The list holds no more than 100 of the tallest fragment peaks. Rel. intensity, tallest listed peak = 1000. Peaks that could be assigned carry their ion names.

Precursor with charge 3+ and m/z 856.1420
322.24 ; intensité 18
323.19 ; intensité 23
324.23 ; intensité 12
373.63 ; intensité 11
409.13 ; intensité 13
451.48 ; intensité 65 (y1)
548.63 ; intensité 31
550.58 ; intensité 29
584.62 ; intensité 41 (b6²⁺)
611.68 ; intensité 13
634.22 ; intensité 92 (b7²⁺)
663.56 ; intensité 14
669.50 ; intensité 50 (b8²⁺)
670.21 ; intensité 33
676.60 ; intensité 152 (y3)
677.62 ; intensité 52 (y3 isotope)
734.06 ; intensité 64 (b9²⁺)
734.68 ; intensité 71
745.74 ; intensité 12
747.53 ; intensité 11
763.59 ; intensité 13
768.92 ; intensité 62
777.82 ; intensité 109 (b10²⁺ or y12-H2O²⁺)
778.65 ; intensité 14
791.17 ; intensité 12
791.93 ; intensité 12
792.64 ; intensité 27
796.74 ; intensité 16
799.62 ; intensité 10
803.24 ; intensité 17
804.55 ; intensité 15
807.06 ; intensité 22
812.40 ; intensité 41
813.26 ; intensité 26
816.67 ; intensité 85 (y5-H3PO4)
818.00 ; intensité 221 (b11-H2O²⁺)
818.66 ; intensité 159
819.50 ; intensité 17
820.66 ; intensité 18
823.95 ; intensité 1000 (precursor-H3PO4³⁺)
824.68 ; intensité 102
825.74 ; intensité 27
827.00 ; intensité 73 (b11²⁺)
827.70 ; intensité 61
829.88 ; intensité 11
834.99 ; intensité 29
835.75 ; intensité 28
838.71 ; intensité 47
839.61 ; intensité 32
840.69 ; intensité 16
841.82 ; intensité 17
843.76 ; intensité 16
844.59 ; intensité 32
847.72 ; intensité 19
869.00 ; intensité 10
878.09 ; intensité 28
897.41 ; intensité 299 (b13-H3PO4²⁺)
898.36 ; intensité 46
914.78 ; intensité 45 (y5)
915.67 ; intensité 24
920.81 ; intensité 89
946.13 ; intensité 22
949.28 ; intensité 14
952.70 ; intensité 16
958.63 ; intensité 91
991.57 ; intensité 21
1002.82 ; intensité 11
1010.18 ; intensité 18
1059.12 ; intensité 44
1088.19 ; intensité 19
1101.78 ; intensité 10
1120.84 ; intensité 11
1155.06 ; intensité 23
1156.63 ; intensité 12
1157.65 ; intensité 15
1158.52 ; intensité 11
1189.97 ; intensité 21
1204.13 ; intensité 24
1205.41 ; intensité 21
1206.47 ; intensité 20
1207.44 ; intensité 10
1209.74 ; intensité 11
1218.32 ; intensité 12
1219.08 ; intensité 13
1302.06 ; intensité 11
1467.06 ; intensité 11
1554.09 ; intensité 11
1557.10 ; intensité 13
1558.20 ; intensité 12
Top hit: [TMTpro]-K[TMTpro]NGSTAVAESVAS[Phospho]PQK[TMTpro]
Reliability: fairly confident
Modifications: a TMTpro tag on the N-terminus, a TMTpro tag on K1, phosphorylation on S13 and a TMTpro tag on K16
Chemical formula: C89[13C]21H188N23[15N]6O37P
Monoisotopic mass: 2565.3985 Da
Source protein: TP53-binding protein 1 (TP53BP1, Q12888)
Protein positions: 1016-1031
Taxon: Homo sapiens
Precursor neutral mass: 2565.404 Da
Residues whose order the peaks leave open: K1-A6, S10-V11, A12-S13, P14-Q15

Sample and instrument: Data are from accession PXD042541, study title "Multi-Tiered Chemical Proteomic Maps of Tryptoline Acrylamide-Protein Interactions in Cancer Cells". The specimen is from Homo sapiens. Conditions of this sample: strain: Ramos; material: cells. The protein sample was treated with trypsin for digestion. Method used for fragmentation: CID. Fragments were measured at unit resolution, so match them within 0.5 m/z.